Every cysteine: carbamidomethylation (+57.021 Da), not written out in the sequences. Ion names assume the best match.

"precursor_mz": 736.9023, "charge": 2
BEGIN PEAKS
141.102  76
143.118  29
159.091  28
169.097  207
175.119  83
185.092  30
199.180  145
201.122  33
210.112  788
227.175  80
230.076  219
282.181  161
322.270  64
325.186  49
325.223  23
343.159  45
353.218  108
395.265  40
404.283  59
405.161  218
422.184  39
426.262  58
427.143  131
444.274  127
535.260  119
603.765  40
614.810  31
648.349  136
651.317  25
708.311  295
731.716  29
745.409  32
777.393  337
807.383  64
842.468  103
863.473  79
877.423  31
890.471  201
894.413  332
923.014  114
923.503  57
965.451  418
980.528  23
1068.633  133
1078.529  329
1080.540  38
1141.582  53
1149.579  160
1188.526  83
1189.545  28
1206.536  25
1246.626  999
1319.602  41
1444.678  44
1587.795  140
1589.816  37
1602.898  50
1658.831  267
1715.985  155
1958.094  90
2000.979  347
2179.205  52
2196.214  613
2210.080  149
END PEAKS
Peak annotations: y4 (427.143); y7 +PAL (708.311); y8 +V (807.383); y9 +S (894.413); y10 +A (965.451); y11 +L (1078.529); y12 +A (1149.579); y13 +P (1246.626); b2 +LL (227.175); b4 +PA (395.265); a2 (199.180); internal LPA (282.181); internal PALA (353.218)
Best candidate: LLPALASVPALPSDS + a sodium ion in place of a proton (+21.982 Da) (site open)
Estimated probability: 0.90
Protein: Aminoacylase-1 (ACY1, Q03154) | Position in protein: 394-408 | Species: Homo sapiens | Precursor neutral mass: 1471.790 Da

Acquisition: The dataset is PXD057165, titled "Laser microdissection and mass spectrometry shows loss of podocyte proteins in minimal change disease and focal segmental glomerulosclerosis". Origin (species): Homo sapiens. Sample conditions: material: kidney glomeruli (laser-microdissected, FFPE biopsy); clinical group: membranous nephropathy. The proteins had been digested by trypsin. The experiment used Q Exactive as its mass spectrometer.